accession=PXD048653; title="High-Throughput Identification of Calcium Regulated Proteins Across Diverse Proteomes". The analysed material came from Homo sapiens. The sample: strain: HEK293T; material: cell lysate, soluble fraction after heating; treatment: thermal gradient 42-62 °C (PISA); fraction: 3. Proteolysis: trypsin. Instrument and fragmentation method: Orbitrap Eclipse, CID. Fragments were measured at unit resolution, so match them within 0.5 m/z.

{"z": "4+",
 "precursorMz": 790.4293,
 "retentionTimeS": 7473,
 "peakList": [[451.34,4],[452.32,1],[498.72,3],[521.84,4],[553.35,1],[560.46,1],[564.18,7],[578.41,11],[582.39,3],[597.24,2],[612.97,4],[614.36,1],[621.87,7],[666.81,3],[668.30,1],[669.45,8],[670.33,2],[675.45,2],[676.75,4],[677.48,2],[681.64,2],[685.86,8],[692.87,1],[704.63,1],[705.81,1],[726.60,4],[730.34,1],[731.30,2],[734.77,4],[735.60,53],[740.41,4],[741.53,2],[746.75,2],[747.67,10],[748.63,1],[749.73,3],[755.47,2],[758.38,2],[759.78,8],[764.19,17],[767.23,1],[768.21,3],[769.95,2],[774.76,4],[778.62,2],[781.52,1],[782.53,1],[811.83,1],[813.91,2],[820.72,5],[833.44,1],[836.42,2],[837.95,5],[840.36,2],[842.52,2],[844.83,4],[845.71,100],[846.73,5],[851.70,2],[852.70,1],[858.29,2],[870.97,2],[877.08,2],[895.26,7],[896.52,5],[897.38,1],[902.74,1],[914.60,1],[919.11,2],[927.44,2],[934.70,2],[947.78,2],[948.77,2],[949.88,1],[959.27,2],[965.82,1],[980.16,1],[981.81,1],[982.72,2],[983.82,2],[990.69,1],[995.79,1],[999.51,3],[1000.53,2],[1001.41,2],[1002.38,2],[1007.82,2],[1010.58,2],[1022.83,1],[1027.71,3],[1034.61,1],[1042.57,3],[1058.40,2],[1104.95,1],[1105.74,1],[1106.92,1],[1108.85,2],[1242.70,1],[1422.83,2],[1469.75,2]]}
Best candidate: (tmtpro)-DGLSSYDLSQVPVPNLPAGVHEAGK(tmtpro) (99%)
Formula: C128[13C]14H226N32[15N]4O44
Monoisotopic mass: 3157.6905 Da
Explained intensity: 47%
Bonds covered: 6 of 24
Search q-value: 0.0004
From protein: Aryl hydrocarbon receptor nuclear translocator 2 (ARNT2, Q9HBZ2)
Position in protein: 454-478
Taxon: Homo sapiens
Stretches of unproven order: D1-S5, Y6-D7, S9-V11, P12-V13, P14-G24
Fragment ions: y1 = 451.34; y12(2+) = 747.67; b5 = 764.19; b7 = 1042.57; b8(2+) = 578.41; b11(2+) = 735.60; y14(2+) or y5 = 845.71; y1 iso1 = 452.32